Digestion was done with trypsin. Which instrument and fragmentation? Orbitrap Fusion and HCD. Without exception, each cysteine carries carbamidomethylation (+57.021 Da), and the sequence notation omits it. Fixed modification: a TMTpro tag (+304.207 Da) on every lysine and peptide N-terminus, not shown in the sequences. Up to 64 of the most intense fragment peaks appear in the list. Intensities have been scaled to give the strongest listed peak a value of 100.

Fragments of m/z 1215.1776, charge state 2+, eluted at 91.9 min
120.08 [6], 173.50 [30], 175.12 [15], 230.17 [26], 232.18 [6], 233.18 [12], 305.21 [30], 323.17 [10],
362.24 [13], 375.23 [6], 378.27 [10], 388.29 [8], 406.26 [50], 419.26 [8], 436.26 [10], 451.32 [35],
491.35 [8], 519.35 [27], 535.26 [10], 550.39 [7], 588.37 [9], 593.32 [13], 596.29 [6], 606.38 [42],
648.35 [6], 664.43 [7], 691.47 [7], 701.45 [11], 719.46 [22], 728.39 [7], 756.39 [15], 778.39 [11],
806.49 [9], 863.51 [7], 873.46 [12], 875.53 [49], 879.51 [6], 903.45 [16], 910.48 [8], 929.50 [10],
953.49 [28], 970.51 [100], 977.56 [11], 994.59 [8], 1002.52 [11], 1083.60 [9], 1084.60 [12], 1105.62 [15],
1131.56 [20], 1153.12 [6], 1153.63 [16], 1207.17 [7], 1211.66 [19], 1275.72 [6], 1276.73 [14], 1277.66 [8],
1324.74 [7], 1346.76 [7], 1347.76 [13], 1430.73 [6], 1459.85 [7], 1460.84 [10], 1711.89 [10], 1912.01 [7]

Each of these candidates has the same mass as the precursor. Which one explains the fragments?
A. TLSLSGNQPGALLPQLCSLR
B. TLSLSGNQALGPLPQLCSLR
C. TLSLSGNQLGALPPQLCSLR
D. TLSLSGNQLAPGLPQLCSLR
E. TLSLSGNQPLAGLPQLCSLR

(C)

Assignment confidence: 99%
Ions assigned: y8 = 970.51; b1 = 406.26; b3 = 606.38; intact tag = 305.21; y8-NH3 = 953.49; b2 = 519.35; b4 = 719.46; y11 = 1211.66; y1 = 175.12; b8 = 1105.62; y7 = 873.46; y9 M+1 = 1084.60; b7 = 977.56; b4-H2O = 701.45; b12 M+1 = 1460.84; a1 = 378.27; internal LPPQ = 436.26; y4 = 535.26; internal PPQ = 323.17; y9 = 1083.60; b3-H2O = 588.37; b5 = 806.49; a2 = 491.35; y12 = 1324.74; b6 = 863.51; b11 = 1346.76; b12 = 1459.85; a4 = 691.47; b10 = 1275.72; y3 = 375.23; y5 = 648.35; internal PPQLC = 596.29